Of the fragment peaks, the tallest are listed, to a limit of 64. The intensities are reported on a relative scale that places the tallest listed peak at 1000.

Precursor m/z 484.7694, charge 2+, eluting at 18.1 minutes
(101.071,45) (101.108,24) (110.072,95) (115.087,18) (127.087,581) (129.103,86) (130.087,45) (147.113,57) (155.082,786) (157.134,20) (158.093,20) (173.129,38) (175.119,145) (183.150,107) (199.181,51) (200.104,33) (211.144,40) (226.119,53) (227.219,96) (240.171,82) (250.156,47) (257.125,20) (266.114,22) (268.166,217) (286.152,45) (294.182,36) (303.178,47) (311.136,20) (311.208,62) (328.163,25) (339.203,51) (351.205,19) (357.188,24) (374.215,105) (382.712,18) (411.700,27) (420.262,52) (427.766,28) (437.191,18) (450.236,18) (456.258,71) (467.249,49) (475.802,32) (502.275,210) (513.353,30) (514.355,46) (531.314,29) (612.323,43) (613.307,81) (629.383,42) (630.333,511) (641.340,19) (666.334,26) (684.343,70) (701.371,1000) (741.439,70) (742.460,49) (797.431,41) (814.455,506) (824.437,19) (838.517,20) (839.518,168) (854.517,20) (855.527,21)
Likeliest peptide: GPLAQQAQR
Estimated probability: 99%
Modified residues: none
Molecular formula: C40H69N15O13
Precursor error: +4.5 ppm
Bond coverage: 8 of 8
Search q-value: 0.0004
Protein match: ELAV-like protein (elavl2, A0A2R8S0A2)
Taxon: Danio rerio
Cleavage: one end was not made by the enzyme
Order not shown by the fragments: none
Marked peaks:
Q immonium	101.07
a2	127.09
b2	155.08
y1-NH3	158.09
y1	175.12
int(PL-CO)	183.15
int(AQ)	200.10
int(PL)	211.14
a3	240.17
b3-H2O	250.16
int(QQ)	257.13
b3	268.17
y2-NH3	286.15
y2	303.18
a4	311.21
int(AQQ)	328.16
b4	339.20
y3-NH3	357.19
y3	374.22
b5-NH3	450.24
y8++	456.26
y4	502.28
y5-NH3	613.31
y5	630.33
y6-NH3	684.34
y6	701.37
y7-NH3	797.43
y7	814.46

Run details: Sample source (organism): Danio rerio. Anti-GFP agarose immunoprecipitation from oocyte or embryo lysates, on-bead tryptic digestion; nanoLC (PepMap C18, 120 min gradient) on Orbitrap Exploris 480 or Orbitrap Eclipse with FAIMS, data-dependent acquisition. The proteins underwent trypsin digestion. Peptide fragmentation: HCD.